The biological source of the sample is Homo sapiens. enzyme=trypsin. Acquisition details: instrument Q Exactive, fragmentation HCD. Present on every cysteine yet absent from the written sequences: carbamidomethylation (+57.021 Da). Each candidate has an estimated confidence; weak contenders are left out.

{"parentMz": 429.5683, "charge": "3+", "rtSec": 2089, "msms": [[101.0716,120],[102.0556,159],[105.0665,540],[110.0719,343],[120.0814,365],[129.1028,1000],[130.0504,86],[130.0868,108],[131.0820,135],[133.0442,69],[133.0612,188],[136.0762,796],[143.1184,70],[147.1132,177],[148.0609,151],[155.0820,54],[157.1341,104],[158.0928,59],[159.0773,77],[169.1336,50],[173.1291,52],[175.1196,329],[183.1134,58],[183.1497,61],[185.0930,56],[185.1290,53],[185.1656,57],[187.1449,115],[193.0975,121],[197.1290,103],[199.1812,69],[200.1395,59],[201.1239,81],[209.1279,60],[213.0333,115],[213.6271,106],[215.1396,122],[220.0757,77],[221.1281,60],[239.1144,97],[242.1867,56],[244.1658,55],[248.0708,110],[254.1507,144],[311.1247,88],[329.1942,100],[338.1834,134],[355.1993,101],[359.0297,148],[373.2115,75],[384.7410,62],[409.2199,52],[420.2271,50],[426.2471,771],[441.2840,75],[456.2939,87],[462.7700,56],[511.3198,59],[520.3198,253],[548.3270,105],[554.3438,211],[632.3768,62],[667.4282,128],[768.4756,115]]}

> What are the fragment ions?
y1: 175.1196
y3: 329.1942
y4: 426.2471
y4++: 213.6271
y5: 554.3438
y6: 667.4282
y7: 768.4756
y7++: 384.7410
y8++: 441.2840
y10++: 520.3198
b2: 248.0708
y1-NH3: 158.0928
y4-NH3: 409.2199
a2: 220.0757
internal GTLT: 373.2115
immonium C(cam): 133.0442

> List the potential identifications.
SCGTLTLKPPGR
Estimated confidence: 99%
Alternatives: none

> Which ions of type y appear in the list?
y1, y3, y4, y5, y6, y7, y8 and y10.

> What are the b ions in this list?
b2.